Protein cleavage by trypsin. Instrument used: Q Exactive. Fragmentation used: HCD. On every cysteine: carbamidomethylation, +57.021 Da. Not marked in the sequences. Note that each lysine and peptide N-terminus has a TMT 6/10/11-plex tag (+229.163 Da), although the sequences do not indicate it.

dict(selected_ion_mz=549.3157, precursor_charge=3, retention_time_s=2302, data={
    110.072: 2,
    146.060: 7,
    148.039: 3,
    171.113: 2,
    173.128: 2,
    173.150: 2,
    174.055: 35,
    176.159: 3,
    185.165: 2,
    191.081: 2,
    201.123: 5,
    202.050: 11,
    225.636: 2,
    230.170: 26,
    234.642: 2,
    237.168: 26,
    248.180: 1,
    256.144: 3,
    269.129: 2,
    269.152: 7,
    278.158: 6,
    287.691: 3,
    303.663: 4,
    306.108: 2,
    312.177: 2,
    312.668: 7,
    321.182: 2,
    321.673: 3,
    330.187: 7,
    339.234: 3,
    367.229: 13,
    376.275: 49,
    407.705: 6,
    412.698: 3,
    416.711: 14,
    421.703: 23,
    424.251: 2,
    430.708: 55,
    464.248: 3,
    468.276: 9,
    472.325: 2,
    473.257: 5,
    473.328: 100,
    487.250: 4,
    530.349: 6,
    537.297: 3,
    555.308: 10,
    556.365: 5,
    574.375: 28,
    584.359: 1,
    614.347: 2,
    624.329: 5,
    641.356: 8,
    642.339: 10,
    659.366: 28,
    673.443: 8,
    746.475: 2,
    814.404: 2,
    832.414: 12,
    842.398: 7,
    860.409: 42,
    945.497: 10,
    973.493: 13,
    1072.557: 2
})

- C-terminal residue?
  Lysine (K).

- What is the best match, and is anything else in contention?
    HTSSW(+31.99)LVTPK: 90%

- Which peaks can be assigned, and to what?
  376.275: y1, 473.328: y2, 237.168: y2 2+, 574.375: y3, 287.691: y3 2+, 673.443: y4, 367.229: b1, 468.276: b2, 234.642: b2 2+, 555.308: b3, 278.158: b3 2+, 642.339: b4, 321.673: b4 2+, 860.409: b5, 430.708: b5 2+, 973.493: b6, 487.250: b6 2+, 1072.557: b7, 556.365: y3-H2O, 225.636: b2-H2O 2+, 537.297: b3-H2O, 269.152: b3-H2O 2+, 624.329: b4-H2O, 312.668: b4-H2O 2+, 842.398: b5-H2O, 421.703: b5-H2O 2+, 339.234: a1, 614.347: a4, 832.414: a5, 945.497: a6, 173.128: VT-CO internal, 201.123: VT internal, 306.108: SW(+31.99) internal, 110.072: immonium H, 230.170: whole tag

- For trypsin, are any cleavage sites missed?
  No, none.

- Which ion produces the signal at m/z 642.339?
  The ion observed at m/z 642.339 is b4. It represents the first 4 residues (HTSS), charge 1+.

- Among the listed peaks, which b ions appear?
  b1, b2, b3, b4, b5, b6 and b7.

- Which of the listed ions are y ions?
  y1, y2, y3 and y4.